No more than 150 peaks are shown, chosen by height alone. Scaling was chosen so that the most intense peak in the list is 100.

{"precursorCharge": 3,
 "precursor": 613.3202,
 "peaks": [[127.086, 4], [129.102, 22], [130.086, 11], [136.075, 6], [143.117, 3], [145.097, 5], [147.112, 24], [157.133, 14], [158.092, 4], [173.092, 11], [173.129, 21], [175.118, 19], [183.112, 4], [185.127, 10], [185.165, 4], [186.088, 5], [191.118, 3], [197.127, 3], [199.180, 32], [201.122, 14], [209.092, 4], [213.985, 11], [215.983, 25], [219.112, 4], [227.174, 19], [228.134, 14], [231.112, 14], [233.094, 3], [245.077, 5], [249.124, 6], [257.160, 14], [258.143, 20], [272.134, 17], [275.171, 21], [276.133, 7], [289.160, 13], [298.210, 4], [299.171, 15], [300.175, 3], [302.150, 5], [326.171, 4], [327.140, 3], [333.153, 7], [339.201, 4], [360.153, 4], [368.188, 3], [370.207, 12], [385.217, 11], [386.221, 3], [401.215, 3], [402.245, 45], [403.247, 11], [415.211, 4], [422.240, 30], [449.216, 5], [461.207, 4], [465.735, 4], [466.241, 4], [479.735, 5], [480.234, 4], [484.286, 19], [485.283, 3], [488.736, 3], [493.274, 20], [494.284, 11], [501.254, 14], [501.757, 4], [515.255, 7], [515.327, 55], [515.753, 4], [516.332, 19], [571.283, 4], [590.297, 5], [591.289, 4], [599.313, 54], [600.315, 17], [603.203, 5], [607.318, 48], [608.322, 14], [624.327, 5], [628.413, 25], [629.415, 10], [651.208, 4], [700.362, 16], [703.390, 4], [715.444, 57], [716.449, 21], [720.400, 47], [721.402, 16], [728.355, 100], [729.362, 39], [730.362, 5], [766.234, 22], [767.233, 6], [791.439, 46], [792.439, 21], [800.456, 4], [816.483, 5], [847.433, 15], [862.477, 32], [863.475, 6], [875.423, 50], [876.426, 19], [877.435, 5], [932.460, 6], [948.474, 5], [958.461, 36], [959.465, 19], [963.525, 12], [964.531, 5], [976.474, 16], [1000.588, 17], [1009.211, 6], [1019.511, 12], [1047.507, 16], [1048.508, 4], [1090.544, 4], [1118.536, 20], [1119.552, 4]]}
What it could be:
1) DRLVDEFTAALNAFQK | confident
Modified residues: none
Elemental formula: C82H128N22O26
Precursor error: +1.0 ppm
Explained intensity: 64%
Cleavages seen: 14 of 15
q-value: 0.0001
Protein: AAEL007731-PA (AaeL_AAEL007731, A0A1S4FHC8)
Residues: 97-112
Residues whose order the peaks leave open: D1-R2
Assignments: 728.355 b6, 599.313 b5, 875.423 b7, 607.318 y5, 720.400 y6, 791.439 y7, 729.362 b6+i, 958.461 b8-18, 862.477 y8, 422.240 y3, 147.112 y1, 129.102 y1-18, 275.171 y2, 792.439 y7+i, 493.274 y4, 1118.536 b10, 258.143 y2-17, 959.465 b8-18+i, 484.286 b4, 876.426 b7+i, 272.134 b2, 600.315 b5+i, 721.402 y6+i, 1047.507 b9, 976.474 b8, 700.362 a6, 847.433 a7, 299.171 int ALN, 228.134 int LN, 608.322 y5+i, 231.112 int FT-18, 157.133 int AL-28, 257.160 y2-18, 370.207 int AALN, 963.525 y9, 1019.511 a9, 130.086 y1-17, 385.217 b3, 173.092 int TA, 185.127 int AL, 515.255 b9-18(2+), 276.133 int FQ, 333.153 int NAF, 863.475 y8+i, 249.124 int FT, 186.088 int NA, 877.435 b7+2i, 590.297 y5-17, 245.077 int DE, 479.735 b8-18(2+), 730.362 b6+2i, 145.097 int TA-28, 948.474 a8, 964.531 y9+i, 1048.508 b9+i, 480.234 b8-18(2+)+i, 1090.544 a10, 219.112 int AF, 158.092 int NA-28, 515.753 b9-18(2+)+i, 368.188 b3-17, 191.118 int AF-28, 386.221 b3+i, 488.736 b8(2+), 300.175 int ALN+i

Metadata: Organisms in this study: Aedes aegypti and Dengue virus. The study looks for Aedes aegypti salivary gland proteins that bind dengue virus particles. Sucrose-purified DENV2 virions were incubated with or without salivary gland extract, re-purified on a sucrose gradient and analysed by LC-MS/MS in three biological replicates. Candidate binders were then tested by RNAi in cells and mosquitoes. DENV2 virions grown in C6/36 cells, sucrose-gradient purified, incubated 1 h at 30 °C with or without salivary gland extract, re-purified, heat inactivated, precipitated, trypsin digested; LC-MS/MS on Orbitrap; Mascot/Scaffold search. Protease for the digest: trypsin.